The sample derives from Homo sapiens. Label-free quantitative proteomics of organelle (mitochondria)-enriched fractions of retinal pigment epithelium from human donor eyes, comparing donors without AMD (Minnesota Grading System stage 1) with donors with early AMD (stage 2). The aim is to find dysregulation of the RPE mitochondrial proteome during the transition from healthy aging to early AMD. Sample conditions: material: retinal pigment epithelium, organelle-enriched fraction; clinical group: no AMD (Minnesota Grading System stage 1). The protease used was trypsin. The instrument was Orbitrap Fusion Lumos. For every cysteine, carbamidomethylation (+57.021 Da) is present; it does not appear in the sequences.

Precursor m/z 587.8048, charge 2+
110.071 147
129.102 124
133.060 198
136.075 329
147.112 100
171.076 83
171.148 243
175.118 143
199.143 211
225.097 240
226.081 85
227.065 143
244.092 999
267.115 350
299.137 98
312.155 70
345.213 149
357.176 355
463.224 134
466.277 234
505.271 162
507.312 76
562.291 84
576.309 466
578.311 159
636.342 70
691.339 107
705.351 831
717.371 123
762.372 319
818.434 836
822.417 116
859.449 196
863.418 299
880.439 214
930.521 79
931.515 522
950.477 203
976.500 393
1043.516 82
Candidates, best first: {"DQLLEASAATR": "99%"}
Modifications: none; Molecular formula: C48H83N15O19; Bonds covered: 6 of 10; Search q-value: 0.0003; Source protein: Inositol 1,4,5-trisphosphate-gated calcium channel ITPR1 (ITPR1, Q14643); Location: 1922-1932; Species: Homo sapiens; Measured neutral mass: 1173.595 Da; Order not fixed by the main ion series: D1-Q2, S7-T10
Fragment annotation: 175.118 y1; 505.271 y5; 576.309 y6; 705.351 y7; 818.434 y8; 931.515 y9; 244.092 b2; 357.176 b3; 226.081 b2-H2O; 227.065 b2-NH3